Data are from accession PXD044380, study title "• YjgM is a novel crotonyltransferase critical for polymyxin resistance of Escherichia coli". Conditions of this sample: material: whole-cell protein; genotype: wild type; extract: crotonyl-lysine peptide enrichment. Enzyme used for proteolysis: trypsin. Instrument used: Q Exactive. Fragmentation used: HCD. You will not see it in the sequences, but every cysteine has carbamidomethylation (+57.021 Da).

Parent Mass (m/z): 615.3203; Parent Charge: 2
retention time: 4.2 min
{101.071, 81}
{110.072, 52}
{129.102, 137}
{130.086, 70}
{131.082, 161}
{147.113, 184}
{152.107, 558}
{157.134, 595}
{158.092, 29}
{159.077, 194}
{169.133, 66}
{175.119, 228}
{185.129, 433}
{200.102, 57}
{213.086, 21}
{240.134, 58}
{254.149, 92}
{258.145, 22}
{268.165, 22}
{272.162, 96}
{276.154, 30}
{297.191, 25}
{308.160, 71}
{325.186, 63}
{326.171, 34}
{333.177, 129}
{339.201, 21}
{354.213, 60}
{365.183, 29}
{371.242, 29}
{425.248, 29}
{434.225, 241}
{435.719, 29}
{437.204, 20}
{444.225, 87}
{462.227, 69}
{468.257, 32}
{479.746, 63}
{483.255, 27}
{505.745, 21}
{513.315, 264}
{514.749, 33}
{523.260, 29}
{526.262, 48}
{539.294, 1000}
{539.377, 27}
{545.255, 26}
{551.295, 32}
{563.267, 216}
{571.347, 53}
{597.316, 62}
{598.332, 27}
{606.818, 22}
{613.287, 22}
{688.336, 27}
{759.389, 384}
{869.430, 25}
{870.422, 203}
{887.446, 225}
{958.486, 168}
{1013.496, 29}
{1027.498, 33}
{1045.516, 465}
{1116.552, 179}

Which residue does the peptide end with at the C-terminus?
K, lysine.

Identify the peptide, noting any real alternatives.
LASAQK[Crotonyl]ETGEK (very strong, 99%)

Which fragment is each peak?
147.113 y1
276.154 y2
333.177 y3
434.225 y4
563.267 y5
759.389 y6
887.446 y7
444.225 y7 2+
958.486 y8
479.746 y8 2+
1045.516 y9
523.260 y9 2+
1116.552 y10
185.129 b2
272.162 b3
129.102 y1-H2O
130.086 y1-NH3
258.145 y2-H2O
545.255 y5-H2O
869.430 y7-H2O
870.422 y7-NH3
1027.498 y9-H2O
514.749 y9-NH3 2+
254.149 b3-H2O
325.186 b4-H2O
157.134 a2
131.082 int(AS-CO)
159.077 int(AS)
200.102 int(AQ)
308.160 int(K[Crotonyl]E-H2O)
326.171 int(K[Crotonyl]E)
483.255 int(SAQK[Crotonyl])
101.071 imm Q

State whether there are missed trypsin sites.
None.

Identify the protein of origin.
Acetyl-coenzyme A carboxylase carboxyl transferase subunit beta (accD, P0A9Q6), residues 95 to 105.